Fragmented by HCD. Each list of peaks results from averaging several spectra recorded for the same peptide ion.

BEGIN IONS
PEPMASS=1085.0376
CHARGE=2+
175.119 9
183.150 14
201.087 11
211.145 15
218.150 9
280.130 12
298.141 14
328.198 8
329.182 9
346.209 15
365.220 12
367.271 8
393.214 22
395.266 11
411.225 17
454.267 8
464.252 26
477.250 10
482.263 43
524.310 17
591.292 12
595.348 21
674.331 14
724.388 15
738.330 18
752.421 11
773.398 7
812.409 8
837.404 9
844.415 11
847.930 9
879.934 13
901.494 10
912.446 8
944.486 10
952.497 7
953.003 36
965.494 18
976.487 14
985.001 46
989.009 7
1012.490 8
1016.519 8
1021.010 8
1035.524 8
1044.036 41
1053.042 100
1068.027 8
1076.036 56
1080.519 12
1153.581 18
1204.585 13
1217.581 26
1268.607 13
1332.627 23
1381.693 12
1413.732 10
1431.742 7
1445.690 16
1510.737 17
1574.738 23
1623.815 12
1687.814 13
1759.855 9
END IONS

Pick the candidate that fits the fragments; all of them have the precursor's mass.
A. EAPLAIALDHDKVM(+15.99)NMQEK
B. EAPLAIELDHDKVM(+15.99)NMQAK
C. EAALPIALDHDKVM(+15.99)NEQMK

(B)

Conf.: 0.99
Annotation:
- 183.150: int(PL-CO)
- 201.087: b2
- 211.145: int(PL)
- 218.150: y2
- 280.130: b3-H2O
- 298.141: b3
- 328.198: y3-H2O
- 329.182: y3-NH3
- 346.209: y3
- 393.214: b4-H2O
- 395.266: int(PLAI)
- 411.225: b4
- 454.267: a5
- 464.252: b5-H2O
- 477.250: y4
- 482.263: b5
- 524.310: int(PLAIE)
- 591.292: y5
- 595.348: b6
- 674.331: y6-CH4SO
- 724.388: b7
- 738.330: y6
- 773.398: y7-CH4SO
- 812.409: y14-CH4SO²⁺
- 837.404: y7
- 844.415: y14²⁺
- 847.930: y15-CH4SO²⁺
- 879.934: y15²⁺
- 901.494: y8-CH4SO
- 912.446: b16²⁺
- 952.497: b9
- 953.003: y17-CH4SO²⁺
- 965.494: y8
- 985.001: y17²⁺
- 1016.519: y9-CH4SO
- 1053.042: precursor-CH4SO²⁺
- 1076.036: precursor-H2O²⁺
- 1080.519: y9
- 1153.581: y10-CH4SO
- 1204.585: b11
- 1217.581: y10
- 1268.607: y11-CH4SO
- 1381.693: y12-CH4SO
- 1413.732: b13-H2O
- 1431.742: b13
- 1445.690: y12
- 1510.737: y13-CH4SO
- 1574.738: y13
- 1623.815: y14-CH4SO
- 1687.814: y14
- 1759.855: b16-CH4SO